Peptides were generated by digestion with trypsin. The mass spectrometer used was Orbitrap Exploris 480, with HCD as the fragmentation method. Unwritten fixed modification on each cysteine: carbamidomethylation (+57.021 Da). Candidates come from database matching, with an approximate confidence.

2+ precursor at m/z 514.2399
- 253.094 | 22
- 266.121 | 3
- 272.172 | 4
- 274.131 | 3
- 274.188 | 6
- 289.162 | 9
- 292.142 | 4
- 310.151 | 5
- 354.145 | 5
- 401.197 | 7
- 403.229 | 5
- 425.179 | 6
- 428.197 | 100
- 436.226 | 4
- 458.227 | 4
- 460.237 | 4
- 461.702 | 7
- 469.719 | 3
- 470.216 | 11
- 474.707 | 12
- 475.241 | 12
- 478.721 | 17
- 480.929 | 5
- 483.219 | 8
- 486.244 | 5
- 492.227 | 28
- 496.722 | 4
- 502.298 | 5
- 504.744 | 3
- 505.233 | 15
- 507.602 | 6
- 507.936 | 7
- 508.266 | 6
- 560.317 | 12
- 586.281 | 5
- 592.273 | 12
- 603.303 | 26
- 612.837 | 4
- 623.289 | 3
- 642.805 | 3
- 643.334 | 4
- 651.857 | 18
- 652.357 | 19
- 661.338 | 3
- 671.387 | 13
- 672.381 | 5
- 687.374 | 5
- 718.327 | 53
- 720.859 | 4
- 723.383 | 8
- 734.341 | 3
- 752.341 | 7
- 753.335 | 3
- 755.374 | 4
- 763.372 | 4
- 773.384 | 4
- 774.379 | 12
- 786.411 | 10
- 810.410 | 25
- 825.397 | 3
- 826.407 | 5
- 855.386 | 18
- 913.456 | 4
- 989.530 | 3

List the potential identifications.
ATHDQWGGR
Confidence in the match: 0.99

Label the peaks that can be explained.
253.094: int. HD, 289.162: y3, 292.142: b3-H2O, 310.151: b3, 425.179: b4, 428.197: y7^2, 469.719: y8-H2O^2, 475.241: y4, 478.721: y8^2, 505.233: p-H2O^2, 603.303: y5, 718.327: y6, 855.386: y7

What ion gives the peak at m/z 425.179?
Peak m/z 425.179 -> b4: the first 4 residues (ATHD), charge 1+.

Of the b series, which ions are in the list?
b3 and b4.